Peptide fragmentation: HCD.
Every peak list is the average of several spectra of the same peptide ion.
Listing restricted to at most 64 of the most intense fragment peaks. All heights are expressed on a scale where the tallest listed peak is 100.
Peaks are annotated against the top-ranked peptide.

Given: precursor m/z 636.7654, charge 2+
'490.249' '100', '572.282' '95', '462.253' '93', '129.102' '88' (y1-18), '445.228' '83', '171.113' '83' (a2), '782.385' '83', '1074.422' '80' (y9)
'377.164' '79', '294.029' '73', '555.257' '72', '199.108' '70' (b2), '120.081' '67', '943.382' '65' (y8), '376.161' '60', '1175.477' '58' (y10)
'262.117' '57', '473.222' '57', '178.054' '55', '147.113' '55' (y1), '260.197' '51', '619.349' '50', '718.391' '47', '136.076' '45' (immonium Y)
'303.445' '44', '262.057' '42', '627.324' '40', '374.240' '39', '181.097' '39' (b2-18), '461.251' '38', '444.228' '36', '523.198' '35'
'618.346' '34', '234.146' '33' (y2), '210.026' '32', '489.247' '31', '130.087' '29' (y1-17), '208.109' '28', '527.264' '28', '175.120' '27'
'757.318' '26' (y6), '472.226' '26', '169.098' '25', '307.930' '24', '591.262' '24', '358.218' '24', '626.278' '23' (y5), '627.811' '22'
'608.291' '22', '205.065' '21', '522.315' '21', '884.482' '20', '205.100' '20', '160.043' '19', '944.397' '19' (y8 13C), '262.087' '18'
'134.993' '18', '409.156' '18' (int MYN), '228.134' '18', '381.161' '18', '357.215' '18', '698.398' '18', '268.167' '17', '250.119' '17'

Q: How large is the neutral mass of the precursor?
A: The calculation (m/z − 1.00728) × 2 returns 1271.516 Da.

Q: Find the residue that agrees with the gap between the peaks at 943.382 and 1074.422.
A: gap=131.040; residue=methionine (M); residue mass=131.040

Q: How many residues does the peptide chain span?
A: The peptide has 11 residues.

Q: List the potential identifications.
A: PTMGEMYNDSK
Confidence in the match: 0.99
Runners-up: n/a

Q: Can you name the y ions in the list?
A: y1, y2, y5, y6, y8, y9 and y10.

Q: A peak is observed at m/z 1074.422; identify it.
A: That peak, m/z 1074.422, is y9: the last 9 residues (MGEMYNDSK), charge 1+.